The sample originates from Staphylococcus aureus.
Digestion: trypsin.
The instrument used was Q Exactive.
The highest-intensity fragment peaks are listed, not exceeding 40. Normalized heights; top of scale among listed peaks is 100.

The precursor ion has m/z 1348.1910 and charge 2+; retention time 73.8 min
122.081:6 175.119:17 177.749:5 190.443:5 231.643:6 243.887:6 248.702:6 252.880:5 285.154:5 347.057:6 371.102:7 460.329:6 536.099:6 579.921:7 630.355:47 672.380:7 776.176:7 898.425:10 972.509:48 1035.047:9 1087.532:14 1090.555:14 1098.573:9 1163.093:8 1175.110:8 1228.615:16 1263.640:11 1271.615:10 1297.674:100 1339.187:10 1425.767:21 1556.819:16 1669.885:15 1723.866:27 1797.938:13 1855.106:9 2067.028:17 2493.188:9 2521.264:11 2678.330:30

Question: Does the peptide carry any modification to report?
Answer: None.

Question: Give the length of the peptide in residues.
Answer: Residue count: 24.

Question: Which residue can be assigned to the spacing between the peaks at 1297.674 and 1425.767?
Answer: Gap of 128.093 observed, consistent with residue mass 128.095 for lysine (K).

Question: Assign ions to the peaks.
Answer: 175.12 y(1), 630.36 y(5), 972.51 y(8), 1087.53 y(9), 1297.67 y(11), 1425.77 y(12), 1556.82 y(13), 1669.89 y(14), 1797.94 y(15), 1098.57 y(19)^2+, 1163.09 y(20)^2+, 898.43 b(9), 1723.87 b(16), 2521.26 b(23), 1339.19 precursor-H2O^2+, 285.15 int(GVQ)

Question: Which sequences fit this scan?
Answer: GLAEEQNGVQLMKPIDNLDNLLDR (confident, 99%)

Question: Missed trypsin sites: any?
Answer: No missed sites.